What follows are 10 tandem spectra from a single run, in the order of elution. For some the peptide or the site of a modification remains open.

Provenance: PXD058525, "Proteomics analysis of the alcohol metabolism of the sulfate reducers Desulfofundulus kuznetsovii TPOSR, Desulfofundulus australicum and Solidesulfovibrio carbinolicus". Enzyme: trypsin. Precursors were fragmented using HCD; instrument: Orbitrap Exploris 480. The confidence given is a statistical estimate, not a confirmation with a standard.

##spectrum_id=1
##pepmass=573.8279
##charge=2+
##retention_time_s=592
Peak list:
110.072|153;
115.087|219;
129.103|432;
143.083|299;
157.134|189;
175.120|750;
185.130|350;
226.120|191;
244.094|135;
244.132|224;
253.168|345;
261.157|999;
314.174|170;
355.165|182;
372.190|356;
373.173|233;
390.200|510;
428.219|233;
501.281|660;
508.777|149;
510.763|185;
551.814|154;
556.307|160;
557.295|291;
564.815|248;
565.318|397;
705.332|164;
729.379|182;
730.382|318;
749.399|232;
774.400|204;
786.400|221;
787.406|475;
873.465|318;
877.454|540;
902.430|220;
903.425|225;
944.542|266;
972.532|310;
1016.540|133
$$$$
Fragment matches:
ion	m/z
y1	175.12
b2-NH3	253.17
precursor-H2O++	564.82
precursor-NH3++	565.32
y7	749.40
b7	774.40
b8	873.47
y8	877.45
a9	944.54
b9	972.53
y9-NH3	1016.54
Proposed peptides:
- LRQSGMTVVR, probable
Backbone bonds with an ion: 5 of 9 | Precursor neutral mass: 1145.641 Da

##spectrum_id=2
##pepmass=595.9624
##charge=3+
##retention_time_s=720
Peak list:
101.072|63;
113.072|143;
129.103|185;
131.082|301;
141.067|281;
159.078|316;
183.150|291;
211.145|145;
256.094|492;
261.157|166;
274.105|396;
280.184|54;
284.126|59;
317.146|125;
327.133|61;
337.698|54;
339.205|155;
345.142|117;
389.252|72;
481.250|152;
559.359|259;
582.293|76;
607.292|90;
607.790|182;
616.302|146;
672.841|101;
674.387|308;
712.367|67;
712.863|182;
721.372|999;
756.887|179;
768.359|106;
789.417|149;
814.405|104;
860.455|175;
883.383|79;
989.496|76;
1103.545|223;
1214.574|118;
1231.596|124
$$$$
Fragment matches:
ion	m/z
immonium Q	101.07
y1-H2O	129.10
a2	131.08
b2-H2O	141.07
b2	159.08
b3-H2O	256.09
b3	274.11
a4	317.15
b4-H2O	327.13
b4	345.14
y11-H2O++	712.37
y11-NH3++	712.86
y11++	721.37
y12++	756.89
y13++	814.41
Proposed peptides:
- ASDALGWVYQFWQSK, outside chance
Precursor neutral mass: 1784.865 Da

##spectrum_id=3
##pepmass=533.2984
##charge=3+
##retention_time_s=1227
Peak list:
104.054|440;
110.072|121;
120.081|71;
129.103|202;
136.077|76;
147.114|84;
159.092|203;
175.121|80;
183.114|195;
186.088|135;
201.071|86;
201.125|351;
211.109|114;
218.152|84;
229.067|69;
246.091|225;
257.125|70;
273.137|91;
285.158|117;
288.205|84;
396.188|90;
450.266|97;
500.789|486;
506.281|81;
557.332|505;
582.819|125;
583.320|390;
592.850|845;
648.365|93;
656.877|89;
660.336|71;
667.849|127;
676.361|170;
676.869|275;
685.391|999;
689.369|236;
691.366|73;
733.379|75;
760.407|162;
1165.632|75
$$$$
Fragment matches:
ion	m/z
y1	175.12
internal GQ	186.09
a2	201.13
b2-H2O	211.11
internal QQ	257.13
internal VGQ	285.16
b4-H2O	396.19
y8++	450.27
y9++	500.79
y10++	557.33
y11++	592.85
y12-NH3++	648.37
y12++	656.88
y13++	685.39
Proposed peptides:
- EVGQAITAVQQAARR, secure
Backbone bonds with an ion: 7 of 14 | Precursor neutral mass: 1596.873 Da

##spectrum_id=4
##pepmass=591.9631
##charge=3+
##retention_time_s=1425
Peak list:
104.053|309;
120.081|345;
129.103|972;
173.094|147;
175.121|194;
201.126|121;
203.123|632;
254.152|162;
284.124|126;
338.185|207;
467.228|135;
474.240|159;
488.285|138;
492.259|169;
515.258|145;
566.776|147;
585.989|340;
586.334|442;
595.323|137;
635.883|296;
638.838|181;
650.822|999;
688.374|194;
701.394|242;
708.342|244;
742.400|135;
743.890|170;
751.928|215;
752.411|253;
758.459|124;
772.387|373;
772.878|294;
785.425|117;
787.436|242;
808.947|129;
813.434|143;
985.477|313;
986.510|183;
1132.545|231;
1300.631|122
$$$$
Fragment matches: no assignments
Proposed peptides: none found
Precursor neutral mass: 1772.867 Da

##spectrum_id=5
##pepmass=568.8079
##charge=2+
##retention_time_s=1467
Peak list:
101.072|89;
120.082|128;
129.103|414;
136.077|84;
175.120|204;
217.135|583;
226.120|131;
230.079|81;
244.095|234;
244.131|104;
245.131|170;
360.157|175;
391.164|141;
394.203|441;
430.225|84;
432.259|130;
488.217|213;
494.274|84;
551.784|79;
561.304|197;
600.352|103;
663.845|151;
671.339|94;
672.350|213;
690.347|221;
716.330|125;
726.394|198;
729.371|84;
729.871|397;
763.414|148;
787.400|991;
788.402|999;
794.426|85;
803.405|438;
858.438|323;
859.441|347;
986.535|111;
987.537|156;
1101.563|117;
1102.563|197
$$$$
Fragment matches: no assignments
Proposed peptides: no confident match
Precursor neutral mass: 1135.601 Da

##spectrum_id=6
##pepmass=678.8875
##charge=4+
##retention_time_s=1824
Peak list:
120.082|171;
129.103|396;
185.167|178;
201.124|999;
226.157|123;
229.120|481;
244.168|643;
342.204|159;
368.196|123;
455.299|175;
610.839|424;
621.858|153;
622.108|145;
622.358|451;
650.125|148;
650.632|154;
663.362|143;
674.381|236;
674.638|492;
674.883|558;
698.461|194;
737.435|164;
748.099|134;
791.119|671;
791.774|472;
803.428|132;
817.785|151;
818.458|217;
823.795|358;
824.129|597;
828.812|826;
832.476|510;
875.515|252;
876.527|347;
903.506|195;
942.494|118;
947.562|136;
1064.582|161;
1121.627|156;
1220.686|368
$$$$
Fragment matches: no assignments
Proposed peptides: not identified
Precursor neutral mass: 2711.521 Da

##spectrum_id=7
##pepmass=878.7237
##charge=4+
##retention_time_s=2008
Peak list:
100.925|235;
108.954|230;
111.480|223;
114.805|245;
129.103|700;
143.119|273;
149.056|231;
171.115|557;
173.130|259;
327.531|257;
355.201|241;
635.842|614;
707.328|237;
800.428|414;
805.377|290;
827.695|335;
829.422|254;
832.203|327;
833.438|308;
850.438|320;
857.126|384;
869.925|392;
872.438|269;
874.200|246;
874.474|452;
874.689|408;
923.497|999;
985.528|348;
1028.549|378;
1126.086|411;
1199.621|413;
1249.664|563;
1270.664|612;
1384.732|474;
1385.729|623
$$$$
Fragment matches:
ion	m/z
y1-H2O	129.10
a2	143.12
b2	171.12
b4-H2O	355.20
y12++	635.84
precursor-H2O++++	874.20
y8	874.47
y26+++	923.50
y18++	985.53
y22++	1199.62
y12	1270.66
y26++	1384.73
Proposed peptides:
- VATTGNTVSLAVGFSHPVDFKLPEGIEAKVEGNK, uncertain
Precursor neutral mass: 3510.866 Da

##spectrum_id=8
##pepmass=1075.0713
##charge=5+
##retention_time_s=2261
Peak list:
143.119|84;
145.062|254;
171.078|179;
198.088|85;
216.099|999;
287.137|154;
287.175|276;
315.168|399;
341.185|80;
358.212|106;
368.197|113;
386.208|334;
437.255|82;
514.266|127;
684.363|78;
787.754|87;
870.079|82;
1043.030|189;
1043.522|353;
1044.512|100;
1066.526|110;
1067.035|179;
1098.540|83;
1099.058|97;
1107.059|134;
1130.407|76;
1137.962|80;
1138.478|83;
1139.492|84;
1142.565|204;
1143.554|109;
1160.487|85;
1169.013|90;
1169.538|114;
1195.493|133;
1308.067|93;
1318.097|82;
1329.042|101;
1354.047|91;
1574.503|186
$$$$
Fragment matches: no assignments
Proposed peptides: no peptide assigned
Precursor neutral mass: 5370.320 Da

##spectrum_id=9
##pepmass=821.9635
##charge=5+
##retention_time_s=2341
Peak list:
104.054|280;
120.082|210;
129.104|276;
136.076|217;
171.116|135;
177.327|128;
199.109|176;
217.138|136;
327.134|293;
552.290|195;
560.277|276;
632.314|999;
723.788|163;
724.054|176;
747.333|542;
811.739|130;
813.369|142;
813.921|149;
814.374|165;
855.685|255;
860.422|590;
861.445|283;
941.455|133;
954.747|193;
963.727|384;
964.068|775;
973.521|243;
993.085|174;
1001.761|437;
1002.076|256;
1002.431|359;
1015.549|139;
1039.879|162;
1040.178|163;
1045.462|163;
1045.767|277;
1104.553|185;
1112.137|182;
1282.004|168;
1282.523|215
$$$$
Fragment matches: no assignments
Proposed peptides: no reliable match
Precursor neutral mass: 4104.781 Da

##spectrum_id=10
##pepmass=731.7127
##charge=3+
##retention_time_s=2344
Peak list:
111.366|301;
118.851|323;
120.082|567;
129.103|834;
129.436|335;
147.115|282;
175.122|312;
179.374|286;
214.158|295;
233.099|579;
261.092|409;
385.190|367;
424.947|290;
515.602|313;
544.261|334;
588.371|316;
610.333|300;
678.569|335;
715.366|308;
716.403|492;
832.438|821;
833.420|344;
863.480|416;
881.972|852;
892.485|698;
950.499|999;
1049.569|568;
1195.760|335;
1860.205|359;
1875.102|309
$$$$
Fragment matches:
ion	m/z
immonium F	120.08
y1-H2O	129.10
y1	147.12
a2	233.10
b2	261.09
y12++	610.33
y7	716.40
y16++	832.44
y8	863.48
y17++	881.97
y9	950.50
y10	1049.57
Proposed peptides:
- EMAVVSEIDGLVSFGPETKGK, probable
Backbone bonds with an ion: 9 of 20 | Precursor neutral mass: 2192.116 Da